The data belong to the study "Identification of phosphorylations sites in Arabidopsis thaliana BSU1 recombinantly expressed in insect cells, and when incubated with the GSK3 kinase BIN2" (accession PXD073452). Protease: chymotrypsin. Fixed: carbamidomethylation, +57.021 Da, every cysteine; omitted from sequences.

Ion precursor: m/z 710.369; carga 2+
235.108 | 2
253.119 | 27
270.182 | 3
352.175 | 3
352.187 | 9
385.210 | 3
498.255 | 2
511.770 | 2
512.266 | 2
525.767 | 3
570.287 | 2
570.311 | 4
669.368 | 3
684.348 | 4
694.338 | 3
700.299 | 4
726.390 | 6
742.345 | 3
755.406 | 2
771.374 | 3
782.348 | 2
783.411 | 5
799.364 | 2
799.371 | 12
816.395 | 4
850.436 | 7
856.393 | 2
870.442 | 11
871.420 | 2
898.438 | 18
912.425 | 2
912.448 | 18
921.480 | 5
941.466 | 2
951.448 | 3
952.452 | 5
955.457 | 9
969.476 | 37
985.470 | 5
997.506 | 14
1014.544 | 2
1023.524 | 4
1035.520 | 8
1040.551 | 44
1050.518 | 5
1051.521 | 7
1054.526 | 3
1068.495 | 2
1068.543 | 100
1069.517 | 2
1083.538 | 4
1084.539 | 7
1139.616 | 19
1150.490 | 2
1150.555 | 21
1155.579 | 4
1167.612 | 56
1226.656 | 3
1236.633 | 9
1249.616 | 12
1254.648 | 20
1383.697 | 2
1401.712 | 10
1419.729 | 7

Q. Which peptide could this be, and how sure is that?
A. GIVDNARGEGVVSF
Est. probability: 99%

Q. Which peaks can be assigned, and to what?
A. 235.11 = y2-H2O | 253.12 = y2 | 270.18 = b3 | 352.19 = y3 | 385.21 = b4 | 525.77 = b11-H2O^2+ | 570.29 = b6 | 694.34 = y7 | 726.39 = b7 | 783.41 = b8 | 850.44 = y8 | 912.45 = b9 | 921.48 = y9 | 952.45 = b10-NH3 | 969.48 = b10 | 1035.52 = y10 | 1040.55 = a11 | 1051.52 = b11-NH3 | 1068.54 = b11 | 1139.62 = a12 | 1150.56 = y11 | 1167.61 = b12 | 1226.66 = a13 | 1236.63 = b13-H2O | 1249.62 = y12 | 1254.65 = b13 | 1419.73 = parent

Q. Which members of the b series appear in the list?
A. b3, b4, b6, b7, b8, b9, b10, b11, b12 and b13.